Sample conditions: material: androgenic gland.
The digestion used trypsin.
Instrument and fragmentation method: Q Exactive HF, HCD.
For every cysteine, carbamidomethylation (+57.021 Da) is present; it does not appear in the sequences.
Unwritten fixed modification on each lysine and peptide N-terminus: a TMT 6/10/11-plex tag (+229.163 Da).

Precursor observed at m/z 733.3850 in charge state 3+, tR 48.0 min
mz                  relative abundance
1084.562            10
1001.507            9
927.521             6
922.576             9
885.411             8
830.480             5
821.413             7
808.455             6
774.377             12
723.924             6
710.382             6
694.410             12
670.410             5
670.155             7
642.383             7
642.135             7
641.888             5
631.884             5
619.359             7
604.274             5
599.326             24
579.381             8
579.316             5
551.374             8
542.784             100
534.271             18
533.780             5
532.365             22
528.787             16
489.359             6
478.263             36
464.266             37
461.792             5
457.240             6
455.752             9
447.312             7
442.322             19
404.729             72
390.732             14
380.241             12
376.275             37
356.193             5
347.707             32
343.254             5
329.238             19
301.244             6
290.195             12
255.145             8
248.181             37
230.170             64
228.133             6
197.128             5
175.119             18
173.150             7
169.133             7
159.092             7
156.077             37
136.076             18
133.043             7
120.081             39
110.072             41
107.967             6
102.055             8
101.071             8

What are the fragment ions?
156.08 y1 +H, 255.15 y2 +V, 356.19 y3 +T, 457.24 y4 +T, 604.27 y5 +M(ox), 774.38 y7 +GL, 1001.51 y9 +VQ, 329.24 b1 +V, 442.32 b2 +L, 579.38 b3 +H, 290.20 b3++, 694.41 b4 +D, 347.71 b4++, 808.46 b5 +N, 404.73 b5++, 478.26 b6++ +F, 1084.56 b7 +E, 542.78 b7++, 599.33 b8++ +I, 710.38 y7-CH4SO, 885.41 y8-NH3, 533.78 b7-H2O++, 534.27 b7-NH3++, 301.24 a1, 228.13 internal VQ, 101.07 immonium Q, 102.06 immonium E, 110.07 immonium H, 120.08 immonium F, 230.17 cleaved tag

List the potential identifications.
#1 VLHDNFEIVQGLM(ox)TTVH	very high